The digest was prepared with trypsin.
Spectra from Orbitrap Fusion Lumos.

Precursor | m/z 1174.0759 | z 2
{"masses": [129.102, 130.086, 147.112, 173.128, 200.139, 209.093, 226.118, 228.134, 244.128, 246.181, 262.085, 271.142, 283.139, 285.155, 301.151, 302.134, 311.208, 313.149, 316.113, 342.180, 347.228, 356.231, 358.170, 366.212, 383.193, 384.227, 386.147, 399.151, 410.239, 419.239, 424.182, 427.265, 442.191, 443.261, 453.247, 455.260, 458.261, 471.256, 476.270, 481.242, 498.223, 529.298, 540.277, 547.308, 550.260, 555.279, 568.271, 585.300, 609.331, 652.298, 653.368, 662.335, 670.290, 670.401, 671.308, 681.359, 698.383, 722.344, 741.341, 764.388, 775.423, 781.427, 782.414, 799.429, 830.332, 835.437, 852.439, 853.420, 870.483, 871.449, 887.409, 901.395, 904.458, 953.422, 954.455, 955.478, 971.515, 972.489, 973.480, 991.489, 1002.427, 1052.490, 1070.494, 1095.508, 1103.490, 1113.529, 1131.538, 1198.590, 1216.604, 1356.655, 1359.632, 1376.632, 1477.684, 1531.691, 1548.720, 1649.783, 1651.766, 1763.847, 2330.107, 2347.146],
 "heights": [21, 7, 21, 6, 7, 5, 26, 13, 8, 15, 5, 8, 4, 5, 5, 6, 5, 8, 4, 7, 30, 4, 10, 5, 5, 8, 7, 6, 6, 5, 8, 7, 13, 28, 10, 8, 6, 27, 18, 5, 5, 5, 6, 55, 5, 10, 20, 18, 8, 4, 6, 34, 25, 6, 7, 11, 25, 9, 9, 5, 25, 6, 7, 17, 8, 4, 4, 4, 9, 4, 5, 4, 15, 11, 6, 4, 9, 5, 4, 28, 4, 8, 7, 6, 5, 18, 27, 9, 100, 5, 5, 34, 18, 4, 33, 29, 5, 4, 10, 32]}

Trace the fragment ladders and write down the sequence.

The precursor at m/z 1174.0759 with charge 2+ has a neutral mass of 2346.137 Da.

From the C-terminus, the y series, with water plus one proton (19.018) as its origin:
y1 147.112: +128.094 = K
y2 246.181: +99.069 = V
y3 347.228: +101.047 = T
y4 476.270: +129.042 = E
y5 547.308: +71.038 = A
y6 662.335: +115.027 = D
y7 775.423: +113.088 = L/I
y8 904.458: +129.035 = E
y9 991.489: +87.031 = S
y11 1216.604: +225.115 = perhaps P + Q (order unknown)
y12 1376.632: +160.028 = C(+57.02)
y13 1477.684: +101.052 = T
y14 1548.720: +71.036 = A
From the final y ion to the whole peptide (MH+): 798.42 = a gap (residues unknown)

b ladder, read from the N-terminal end, beginning with a proton (1.007):
b2 244.128: +243.121 = perhaps D + K, or G + W, or R + S (order unknown)
b3 301.151: +57.023 = G
b4 358.170: +57.019 = G
b5 471.256: +113.086 = L/I
b6 585.300: +114.044 = N
b7 698.383: +113.083 = L/I
b8 799.429: +101.046 = T
b10 971.515: +172.086 = perhaps A + T (order unknown)
b11 1131.538: +160.023 = C(+57.02)
b13 1356.655: +225.117 = perhaps P + Q (order unknown)

What the steps support is [gap 243.121]GGLNLTATC(+57.02)[gap 225.117]SELDAETVK; they leave the rest open. L = Leu or Ile.

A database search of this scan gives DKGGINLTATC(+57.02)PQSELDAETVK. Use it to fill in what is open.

DK accounts for the 243.121 gap (calc. 243.122).
PQ accounts for the 225.117 gap (calc. 225.111).
Calculated mass 2346.137 Da; observed 2346.137 Da.

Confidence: near certain
Peak assignments: [(147.112, "y1"), (246.181, "y2"), (347.228, "y3"), (476.270, "y4"), (547.308, "y5"), (662.335, "y6"), (775.423, "y7"), (904.458, "y8"), (991.489, "y9"), (1216.604, "y11"), (1376.632, "y12"), (1477.684, "y13"), (1548.720, "y14"), (244.128, "b2"), (301.151, "b3"), (358.170, "b4"), (471.256, "b5"), (585.300, "b6"), (698.383, "b7"), (799.429, "b8"), (971.515, "b10"), (1131.538, "b11"), (1356.655, "b13"), (722.344, "b14 2+"), (129.102, "y1-H2O"), (130.086, "y1-NH3"), (458.261, "y4-H2O"), (529.298, "y5-H2O"), (973.480, "y9-H2O"), (1198.590, "y11-H2O"), (1531.691, "y14-NH3"), (226.118, "b2-H2O"), (283.139, "b3-H2O"), (453.247, "b5-H2O"), (568.271, "b6-NH3"), (681.359, "b7-NH3"), (781.427, "b8-H2O"), (1113.529, "b11-H2O"), (443.261, "a5"), (2347.146, "precursor"), (200.139, "internal IN-CO"), (228.134, "internal IN"), (262.085, "internal TC(+57.02)"), (285.155, "internal GIN"), (302.134, "internal AET"), (313.149, "internal PQS"), (316.113, "internal DAE"), (356.231, "internal KGGI"), (386.147, "internal C(+57.02)PQ"), (442.191, "internal PQSE"), (555.279, "internal PQSEL")]